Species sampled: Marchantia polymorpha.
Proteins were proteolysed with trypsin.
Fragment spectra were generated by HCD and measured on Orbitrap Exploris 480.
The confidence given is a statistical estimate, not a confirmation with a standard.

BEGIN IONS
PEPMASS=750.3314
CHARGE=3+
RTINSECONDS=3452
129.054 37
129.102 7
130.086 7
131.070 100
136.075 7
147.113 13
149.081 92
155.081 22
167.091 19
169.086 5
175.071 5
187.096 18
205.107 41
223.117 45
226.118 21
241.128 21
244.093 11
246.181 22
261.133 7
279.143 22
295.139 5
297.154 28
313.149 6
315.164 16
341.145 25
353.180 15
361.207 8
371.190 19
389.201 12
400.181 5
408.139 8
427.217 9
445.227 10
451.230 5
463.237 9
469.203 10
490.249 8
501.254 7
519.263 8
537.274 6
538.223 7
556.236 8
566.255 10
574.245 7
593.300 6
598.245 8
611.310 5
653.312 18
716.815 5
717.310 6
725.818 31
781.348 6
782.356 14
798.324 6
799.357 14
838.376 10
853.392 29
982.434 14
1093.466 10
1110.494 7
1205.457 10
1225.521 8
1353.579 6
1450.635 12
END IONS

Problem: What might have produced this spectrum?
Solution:
1) SSSSGPAPGAPGADQEAEYEDVK (high)

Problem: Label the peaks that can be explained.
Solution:
ion	m/z
y1	147.113
y2	246.181
y3	361.207
y4	490.249
y5	653.312
y6	782.356
y7	853.392
y8	982.434
y9	1110.494
y10	1225.521
y12	1353.579
y13	1450.635
y13++	725.818
y16++	838.376
b2	175.071
b7	574.245
b10	799.357
y1-H2O	129.102
y1-NH3	130.086
y9-NH3	1093.466
y13-H2O++	716.815
y13-NH3++	717.310
b3-H2O	244.093
b7-H2O	556.236
b10-H2O	781.348
int(GPA)	226.118
int(APGA)	297.154
int(SGPA)	313.149
int(PGAD)	341.145
int(YED)	408.139
int(PGAPGA)	451.230
int(PGADQ)	469.203
int(PGADQE)	598.245
imm(Y)	136.075